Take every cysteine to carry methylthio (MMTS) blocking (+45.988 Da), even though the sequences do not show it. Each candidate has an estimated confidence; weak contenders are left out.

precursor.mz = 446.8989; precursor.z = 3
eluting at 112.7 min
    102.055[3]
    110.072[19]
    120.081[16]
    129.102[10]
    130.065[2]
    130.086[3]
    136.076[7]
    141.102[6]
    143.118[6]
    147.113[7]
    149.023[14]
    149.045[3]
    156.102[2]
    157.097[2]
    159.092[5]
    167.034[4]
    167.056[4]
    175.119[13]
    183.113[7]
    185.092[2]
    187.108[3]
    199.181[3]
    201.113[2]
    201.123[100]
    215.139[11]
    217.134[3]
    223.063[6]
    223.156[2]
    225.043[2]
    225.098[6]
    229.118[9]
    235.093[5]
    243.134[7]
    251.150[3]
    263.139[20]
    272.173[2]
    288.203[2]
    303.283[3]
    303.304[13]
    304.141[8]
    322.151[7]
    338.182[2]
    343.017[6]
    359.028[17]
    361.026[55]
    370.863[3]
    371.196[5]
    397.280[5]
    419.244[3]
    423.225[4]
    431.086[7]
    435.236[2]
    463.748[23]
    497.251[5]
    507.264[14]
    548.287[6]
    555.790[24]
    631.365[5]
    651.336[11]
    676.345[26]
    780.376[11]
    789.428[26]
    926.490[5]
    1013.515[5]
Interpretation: DLPSHIQEMLR
Confidence: 99%
Close rivals: nothing close
Calculated mass: 1337.6762 Da
Explained intensity: 50%
Source protein: Probable helicase senataxin (Setx, A2AKX3)
Location: 2048-2058
Interpreted peaks:
    102.055[3] <imm(E)>
    110.072[19] <imm(H)>
    120.081[16] <?>
    129.102[10] <?>
    130.065[2] <?>
    130.086[3] <?>
    136.076[7] <?>
    141.102[6] <?>
    143.118[6] <?>
    147.113[7] <?>
    149.023[14] <?>
    149.045[3] <?>
    156.102[2] <?>
    157.097[2] <internal PS-CO>
    159.092[5] <?>
    167.034[4] <?>
    167.056[4] <?>
    175.119[13] <y1>
    183.113[7] <?>
    185.092[2] <internal PS>
    187.108[3] <?>
    199.181[3] <?>
    201.113[2] <?>
    201.123[100] <a2>
    215.139[11] <?>
    217.134[3] <?>
    223.063[6] <?>
    223.156[2] <internal HI-CO>
    225.043[2] <?>
    225.098[6] <internal SH>
    229.118[9] <b2>
    235.093[5] <?>
    243.134[7] <?>
    251.150[3] <internal HI>
    263.139[20] <?>
    272.173[2] <?>
    288.203[2] <y2>
    303.283[3] <?>
    303.304[13] <?>
    304.141[8] <internal PSH-H2O>
    322.151[7] <internal PSH>
    338.182[2] <internal SHI>
    343.017[6] <?>
    359.028[17] <?>
    361.026[55] <?>
    370.863[3] <y9 3+>
    371.196[5] <?>
    397.280[5] <?>
    419.244[3] <y3>
    423.225[4] <?>
    431.086[7] <?>
    435.236[2] <internal LPSH>
    463.748[23] <y7 2+>
    497.251[5] <?>
    507.264[14] <y8 2+>
    548.287[6] <y4>
    555.790[24] <y9 2+>
    631.365[5] <?>
    651.336[11] <?>
    676.345[26] <y5>
    780.376[11] <?>
    789.428[26] <y6>
    926.490[5] <y7>
    1013.515[5] <y8>

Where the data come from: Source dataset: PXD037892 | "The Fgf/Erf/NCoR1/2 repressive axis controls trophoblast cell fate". Source species: Mus musculus. Experimental condition: strain: TSGFP trophoblast stem cell line; material: trophoblast stem cells; genotype: Tbl1x-3xFlag overexpression; treatment: PD0325901; dose: 3 µM; extract: anti-FLAG co-immunoprecipitation of nuclear extract, on-bead digest; method: Q Exactive HF. Peptides were generated by digestion with trypsin. Note that fragmentation was by HCD.